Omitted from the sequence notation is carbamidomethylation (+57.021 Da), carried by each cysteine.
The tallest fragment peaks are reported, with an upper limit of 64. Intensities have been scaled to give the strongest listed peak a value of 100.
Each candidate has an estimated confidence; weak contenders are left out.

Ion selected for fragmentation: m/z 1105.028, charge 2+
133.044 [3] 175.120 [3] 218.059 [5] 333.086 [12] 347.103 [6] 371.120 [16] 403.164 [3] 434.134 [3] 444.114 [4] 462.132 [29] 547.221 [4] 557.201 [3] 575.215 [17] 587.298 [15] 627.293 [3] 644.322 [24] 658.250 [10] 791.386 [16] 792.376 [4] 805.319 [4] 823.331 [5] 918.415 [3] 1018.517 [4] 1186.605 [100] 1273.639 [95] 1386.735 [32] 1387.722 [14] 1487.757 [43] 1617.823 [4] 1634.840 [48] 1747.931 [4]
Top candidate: DGCEIFTLSPANIFGPPSMR
Chance of being right: 99%
Intensity explained: 92%; Bond coverage: 12 of 19; Protein match: Methionine aminopeptidase (map, Q57CL4); Residues: 256-275
Explained peaks: imm. C(cam) 133.044; y1 175.120; int GC 218.059; b3 333.086; int GCE 347.103; int CEI 403.164; a4 434.134; b4-H2O 444.114; b4 462.132; a5 547.221; b5-H2O 557.201; b5 575.215; y5 587.298; y6-NH3 627.293; y6 644.322; y7 791.386; b7-H2O 805.319; b7 823.331; b8-H2O 918.415; y9 1018.517; y11 1186.605; y12 1273.639; y13 1386.735; y14 1487.757; y15-NH3 1617.823; y15 1634.840; y16 1747.931

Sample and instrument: The sample was obtained from Brucella abortus. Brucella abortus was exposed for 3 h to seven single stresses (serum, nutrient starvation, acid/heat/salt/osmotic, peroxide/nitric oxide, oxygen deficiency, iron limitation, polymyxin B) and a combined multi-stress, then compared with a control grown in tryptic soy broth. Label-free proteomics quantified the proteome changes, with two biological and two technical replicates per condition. Sample conditions: strain: 104-M; material: cells. Proteins were digested with trypsin. The spectra were recorded on Q Exactive.